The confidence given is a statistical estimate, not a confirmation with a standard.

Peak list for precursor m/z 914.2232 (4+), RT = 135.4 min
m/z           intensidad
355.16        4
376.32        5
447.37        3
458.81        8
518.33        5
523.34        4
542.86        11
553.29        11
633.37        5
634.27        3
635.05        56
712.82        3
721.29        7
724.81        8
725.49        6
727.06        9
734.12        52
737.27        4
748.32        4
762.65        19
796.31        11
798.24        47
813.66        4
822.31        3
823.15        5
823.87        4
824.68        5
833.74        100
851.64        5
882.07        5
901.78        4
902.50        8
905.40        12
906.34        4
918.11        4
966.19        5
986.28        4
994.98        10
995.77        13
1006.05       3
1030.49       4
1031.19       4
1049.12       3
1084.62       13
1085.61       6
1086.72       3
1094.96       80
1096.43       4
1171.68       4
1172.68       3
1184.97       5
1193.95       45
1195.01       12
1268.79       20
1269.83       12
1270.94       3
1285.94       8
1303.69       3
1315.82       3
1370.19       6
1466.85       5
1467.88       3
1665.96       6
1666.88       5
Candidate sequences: {"(+229.16)-DAISMLQLVDHAAAPAPPC(+57.02)PTPSPAPADDAAK(+229.16)": "99%"}
Mods: a TMT 6/10/11-plex tag on the N-terminus, carbamidomethylation on C19 and a TMT 6/10/11-plex tag on K32
Molecular formula: C154[13C]8H259N39[15N]2O50S2
Calculated monoisotopic mass: 3652.8635 Da
Mass error: +0.1 ppm
Observed mass: 3652.864 Da
Interpreted peaks:
| m/z | ion |
|---|---|
| 833.74 | b14++ |
| 1094.96 | b19++ |
| 635.05 | y11++ |
| 734.12 | y13++ |
| 798.24 | b13++ |
| 1193.95 | b21++ |
| 1268.79 | y11 |
| 762.65 | b12++ |
| 1084.62 | y9 |
| 1269.83 | y11 M+1 |
| 542.86 | y9++ |
| 994.98 | y18++ |
| 727.06 | b11++ |
| 1285.94 | b23++ |
| 458.81 | y7++ |
| 1085.61 | y9 M+1 |
| 1665.96 | b14 |
| 882.07 | b15++ |
| 518.33 | y3 |
| 633.37 | y4 |
| 376.32 | y1 |
| 1666.88 | b14 M+1 |
| 1466.85 | y13 |
| 966.19 | b17++ |
| 748.32 | y5 |
| 1030.49 | y19++ |
| 1171.68 | y10 |
| 1315.82 | b10 |
| 1467.88 | y13 M+1 |
| 447.37 | y2 |
| 1172.68 | y10 M+1 |

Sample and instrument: Sample source (organism): Paratrimastix pyriformis. Conditions of this sample: material: cells; tmt channels: differential centrifugation subcellular fractions (LOPIT). Proteolysis: trypsin. Instrument: Orbitrap Fusion, CID. MS2 resolution: low (0.5 m/z tolerance).